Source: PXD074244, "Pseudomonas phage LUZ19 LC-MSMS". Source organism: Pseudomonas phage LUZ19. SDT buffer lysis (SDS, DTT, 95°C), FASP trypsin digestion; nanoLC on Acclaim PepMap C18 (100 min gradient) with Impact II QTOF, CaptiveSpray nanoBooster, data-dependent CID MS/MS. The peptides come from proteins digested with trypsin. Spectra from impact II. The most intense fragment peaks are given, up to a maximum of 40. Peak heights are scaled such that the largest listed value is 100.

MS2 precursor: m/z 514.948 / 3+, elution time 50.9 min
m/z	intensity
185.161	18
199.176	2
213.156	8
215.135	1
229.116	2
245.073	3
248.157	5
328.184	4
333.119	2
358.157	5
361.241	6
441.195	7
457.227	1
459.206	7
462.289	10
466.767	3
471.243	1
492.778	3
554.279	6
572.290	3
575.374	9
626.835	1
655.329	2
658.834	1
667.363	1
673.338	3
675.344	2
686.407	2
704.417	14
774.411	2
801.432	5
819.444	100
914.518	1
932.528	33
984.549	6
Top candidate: LLM(ox)GQPLVHDYLK
Match confidence: high, 90%
Lower-ranked matches: none
Molecular formula: C71H115N17O19S
Calculated monoisotopic mass: 1541.8276 Da
Cleavages seen: 4 of 12
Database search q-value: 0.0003
Precursor neutral mass: 1541.822 Da
Residues whose order the peaks leave open: M3-Q5, P6-L7, H9-K13
Peaks accounted for:
185.161	18	?
199.176	2	?
213.156	8	?
215.135	1	?
229.116	2	?
245.073	3	?
248.157	5	?
328.184	4	?
333.119	2	?
358.157	5	?
361.241	6	?
441.195	7	?
457.227	1	?
459.206	7	?
462.289	10	?
466.767	3	?
471.243	1	?
492.778	3	y8^2+
554.279	6	?
572.290	3	?
575.374	9	?
626.835	1	y11-CH4SO^2+
655.329	2	?
658.834	1	y11^2+
667.363	1	?
673.338	3	?
675.344	2	y5
686.407	2	?
704.417	14	?
774.411	2	y6
801.432	5	?
819.444	100	?
914.518	1	?
932.528	33	?
984.549	6	y8